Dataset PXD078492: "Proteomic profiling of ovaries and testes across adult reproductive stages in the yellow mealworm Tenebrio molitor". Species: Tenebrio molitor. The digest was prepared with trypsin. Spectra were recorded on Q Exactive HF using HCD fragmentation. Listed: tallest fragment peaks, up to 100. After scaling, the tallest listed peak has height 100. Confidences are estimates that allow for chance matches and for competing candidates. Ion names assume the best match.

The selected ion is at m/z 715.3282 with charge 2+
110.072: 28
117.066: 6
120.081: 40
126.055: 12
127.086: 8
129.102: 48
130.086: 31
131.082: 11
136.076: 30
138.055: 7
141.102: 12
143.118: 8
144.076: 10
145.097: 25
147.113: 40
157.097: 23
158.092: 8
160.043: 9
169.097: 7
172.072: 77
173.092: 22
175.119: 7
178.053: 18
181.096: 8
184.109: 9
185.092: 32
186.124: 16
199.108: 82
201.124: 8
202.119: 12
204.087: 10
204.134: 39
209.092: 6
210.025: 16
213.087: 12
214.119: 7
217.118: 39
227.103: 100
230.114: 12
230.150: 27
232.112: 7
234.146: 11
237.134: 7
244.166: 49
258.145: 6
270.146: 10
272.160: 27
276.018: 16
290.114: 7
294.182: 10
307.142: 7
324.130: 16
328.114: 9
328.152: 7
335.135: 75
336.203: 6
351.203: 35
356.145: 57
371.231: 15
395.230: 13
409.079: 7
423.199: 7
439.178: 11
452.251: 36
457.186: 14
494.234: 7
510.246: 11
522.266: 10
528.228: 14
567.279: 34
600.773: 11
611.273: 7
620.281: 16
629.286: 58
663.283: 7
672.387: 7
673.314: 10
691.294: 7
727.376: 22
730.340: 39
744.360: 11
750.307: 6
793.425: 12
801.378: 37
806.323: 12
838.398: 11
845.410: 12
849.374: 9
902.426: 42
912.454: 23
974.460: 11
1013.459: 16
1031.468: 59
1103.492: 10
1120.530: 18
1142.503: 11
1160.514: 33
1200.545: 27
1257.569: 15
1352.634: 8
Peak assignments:
147.113  y1 +K
294.182  y2 +F
395.230  y3 +T
567.279  y4 +D(+57.02)
730.340  y5 +Y
801.378  y6 +A
902.426  y7 +T
1031.468  y8 +E
1160.514  y9 +E
1257.569  y10 +P
173.092  b2 +AT
270.146  b3 +P
528.228  b5 +EE
129.102  y1-H2O
130.086  y1-NH3
1013.459  y8-H2O
1142.503  y9-H2O
620.281  y10-H2O++
611.273  b6-H2O
145.097  a2
328.152  int(TPE)
356.145  int(PEE)
691.294  int(PEETAY)
120.081  imm. F
136.076  imm. Y
What it could be:
1. ATPEETAYD(+57.02)TFK	fair, 65%